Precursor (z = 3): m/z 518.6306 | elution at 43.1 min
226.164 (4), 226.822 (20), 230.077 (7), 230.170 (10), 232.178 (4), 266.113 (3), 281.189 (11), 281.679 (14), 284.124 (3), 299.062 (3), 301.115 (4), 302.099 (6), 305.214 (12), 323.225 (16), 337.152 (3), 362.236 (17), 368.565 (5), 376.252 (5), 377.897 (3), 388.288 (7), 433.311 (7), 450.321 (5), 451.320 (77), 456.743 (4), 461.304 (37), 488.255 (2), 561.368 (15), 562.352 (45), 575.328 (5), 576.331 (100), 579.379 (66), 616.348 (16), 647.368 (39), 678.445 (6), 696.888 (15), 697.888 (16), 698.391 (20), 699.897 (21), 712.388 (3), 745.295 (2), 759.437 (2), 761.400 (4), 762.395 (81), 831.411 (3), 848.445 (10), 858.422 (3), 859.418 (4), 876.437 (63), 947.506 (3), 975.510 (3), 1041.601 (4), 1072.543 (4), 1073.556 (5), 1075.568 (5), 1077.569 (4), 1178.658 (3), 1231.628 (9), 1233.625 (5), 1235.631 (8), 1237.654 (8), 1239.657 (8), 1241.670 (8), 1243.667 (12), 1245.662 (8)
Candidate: (tmtpro)-GVDADNVQK(tmtpro)
Probability correct: 99%
Mods: a TMTpro tag on the N-terminus and a TMTpro tag on K9; Molecular formula: C54[13C]14H114N14[15N]4O22; Calculated mass: 1552.8706 Da; Mass error: -0.4 ppm; Explained intensity: 68%; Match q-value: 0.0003; Protein match: Chalcone isomerase domain-containing protein (Bd1761, Q6MM80); Location: 128-136; Neutral mass: 1552.870 Da
Matched peaks:
226.164  y1^2
230.077  internal-DN
281.679  y2-17^2
301.115  internal-ADN
302.099  internal-DAD
305.214  cleaved tag
362.236  b1
433.311  a2
451.320  y1
461.304  b2
561.368  y2-18
562.352  y2-17
576.331  b3
579.379  y2
647.368  b4
678.445  y3
762.395  b5
848.445  a6
858.422  b6-18
859.418  b6-17
876.437  b6
947.506  a7
975.510  b7
1075.568  y7-18

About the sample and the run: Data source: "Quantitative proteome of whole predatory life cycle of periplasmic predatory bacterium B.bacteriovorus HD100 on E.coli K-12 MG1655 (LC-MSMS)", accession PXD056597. Organism(s): Bdellovibrio bacteriovorus HD100. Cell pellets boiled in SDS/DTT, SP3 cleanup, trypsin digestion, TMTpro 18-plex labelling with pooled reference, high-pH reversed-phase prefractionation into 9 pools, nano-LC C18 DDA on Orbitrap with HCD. Sample details: strain: HD100 and K-12 MG1655; material: cell pellet; genotype: wild type; medium: Ca/HEPES buffer. Peptides were generated by digestion with trypsin. Recorded on Orbitrap Fusion Lumos.